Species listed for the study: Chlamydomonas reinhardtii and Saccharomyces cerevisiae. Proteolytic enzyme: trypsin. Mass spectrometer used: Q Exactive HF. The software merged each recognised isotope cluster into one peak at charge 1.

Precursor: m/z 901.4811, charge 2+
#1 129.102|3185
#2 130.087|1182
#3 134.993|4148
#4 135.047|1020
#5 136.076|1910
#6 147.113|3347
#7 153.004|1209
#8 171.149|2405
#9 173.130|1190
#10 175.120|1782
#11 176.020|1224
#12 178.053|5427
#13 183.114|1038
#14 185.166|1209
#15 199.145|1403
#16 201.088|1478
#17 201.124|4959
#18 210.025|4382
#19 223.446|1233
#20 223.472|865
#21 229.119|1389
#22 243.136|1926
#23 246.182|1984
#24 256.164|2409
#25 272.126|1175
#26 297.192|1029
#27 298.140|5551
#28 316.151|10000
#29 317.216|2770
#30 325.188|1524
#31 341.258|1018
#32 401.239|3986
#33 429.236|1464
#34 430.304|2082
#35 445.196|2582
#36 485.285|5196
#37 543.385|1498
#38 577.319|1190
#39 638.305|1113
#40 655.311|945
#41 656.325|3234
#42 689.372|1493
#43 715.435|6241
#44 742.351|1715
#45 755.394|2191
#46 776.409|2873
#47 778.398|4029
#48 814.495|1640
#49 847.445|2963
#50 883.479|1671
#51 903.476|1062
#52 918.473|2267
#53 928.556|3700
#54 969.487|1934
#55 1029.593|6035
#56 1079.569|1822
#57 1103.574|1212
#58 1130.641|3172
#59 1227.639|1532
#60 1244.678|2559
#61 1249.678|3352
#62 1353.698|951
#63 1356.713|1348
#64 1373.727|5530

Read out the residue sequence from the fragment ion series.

With a charge of 2+, the precursor at m/z 901.4811 amounts to 1800.948 Da as a neutral molecule.

y series | from C-terminus | start H2O + H+ (19.018):
y1 147.113: +128.095 = K
y2 246.182: +99.069 = V
y3 317.216: +71.034 = A
y4 430.304: +113.088 = L/I
y5 543.385: +113.081 = L/I
y7 715.435: +172.050 = perhaps D + G (order unknown)
y8 814.495: +99.060 = V
y9 928.556: +114.061 = N
y10 1029.593: +101.037 = T
y11 1130.641: +101.048 = T
y12 1244.678: +114.037 = N
y13 1373.727: +129.049 = E
From the final y ion to the full peptide (MH+): 428.23 = residues not identified by this step

b series read N-terminus first; origin at a proton (1.007):
b2 201.124: +200.117 = perhaps L/I + S, or T + V (order unknown)
b3 316.151: +115.027 = D
b4 429.236: +113.085 = L/I

Partial sequence: [gap 200.117]DLENTTNV[gap 172.050]LLAVK. I and L are not distinguished.

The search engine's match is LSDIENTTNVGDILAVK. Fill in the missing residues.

200.117 Da is LS, whose residues add up to 200.116.
172.050 Da is GD, whose residues add up to 172.048.
Its calculated mass is 1800.947 Da, and the precursor gives 1800.948.

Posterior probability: 99%
Fragment annotation: 316.151: b3, 715.435: y7, 1029.593: y10, 298.140: b3-18, 1373.727: y13, 201.124: b2, 401.239: a4, 928.556: y9, 147.113: y1, 129.102: y1-18, 1130.641: y11, 317.216: y3, 445.196: internal SDIE, 1244.678: y12, 430.304: y4, 246.182: y2, 243.136: internal IE, 814.495: y8, 1227.639: y12-17, 543.385: y5, 429.236: b4, 229.119: internal DI, 1356.713: y13-17, 173.130: a2, 130.087: y1-17, 272.126: internal VGD, 183.114: b2-18